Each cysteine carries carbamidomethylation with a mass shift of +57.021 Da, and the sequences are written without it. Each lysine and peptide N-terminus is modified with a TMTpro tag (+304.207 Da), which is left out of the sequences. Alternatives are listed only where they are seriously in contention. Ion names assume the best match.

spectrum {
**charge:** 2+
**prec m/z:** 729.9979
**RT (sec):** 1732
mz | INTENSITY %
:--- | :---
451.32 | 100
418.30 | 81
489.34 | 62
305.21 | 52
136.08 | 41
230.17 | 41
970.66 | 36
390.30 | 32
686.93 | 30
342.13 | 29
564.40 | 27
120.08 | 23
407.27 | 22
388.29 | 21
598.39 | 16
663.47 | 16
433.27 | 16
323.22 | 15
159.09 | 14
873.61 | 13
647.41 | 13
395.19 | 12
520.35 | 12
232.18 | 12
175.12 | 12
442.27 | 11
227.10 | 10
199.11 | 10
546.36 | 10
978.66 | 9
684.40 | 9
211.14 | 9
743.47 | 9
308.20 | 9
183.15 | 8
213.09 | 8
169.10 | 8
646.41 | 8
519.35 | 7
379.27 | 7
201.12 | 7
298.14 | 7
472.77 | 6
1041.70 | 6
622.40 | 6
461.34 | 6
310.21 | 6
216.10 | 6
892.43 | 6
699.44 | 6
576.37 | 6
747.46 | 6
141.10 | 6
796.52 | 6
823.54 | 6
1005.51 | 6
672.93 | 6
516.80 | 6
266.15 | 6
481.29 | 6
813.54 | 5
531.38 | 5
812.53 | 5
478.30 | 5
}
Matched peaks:
  451.32 y1
  418.30 b1
  489.34 b2
  305.21 tag ion
  970.66 y6
  390.30 a1
  564.40 y2
  407.27 internal PPLV
  663.47 y3
  873.61 y5
  520.35 internal PPLVI
  308.20 internal PPL
  1041.70 y7
  461.34 a2
  310.21 internal PLV
  796.52 b5
  266.15 internal APP
Candidate: LAPPLVIK, almost certain
PTMs: only the fixed ones; Formula: C58[13C]14H125N11[15N]4O15; Precursor error: -1.2 ppm; Explained intensity: 48%; Protein match: Ornithine aminotransferase, mitochondrial (Oat, P29758); Species: Mus musculus

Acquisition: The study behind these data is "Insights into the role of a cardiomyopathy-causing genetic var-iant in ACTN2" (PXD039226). The sample was sourced from Mus musculus. Sample conditions: strain: C57BL/6J; material: embryonic heart ventricle; time: embryonic day 15.5; multiplexed genotypes: wild type and homozygous Actn2 p.Met228Thr (6 each). Protease used: trypsin. Instrument: Q Exactive HF.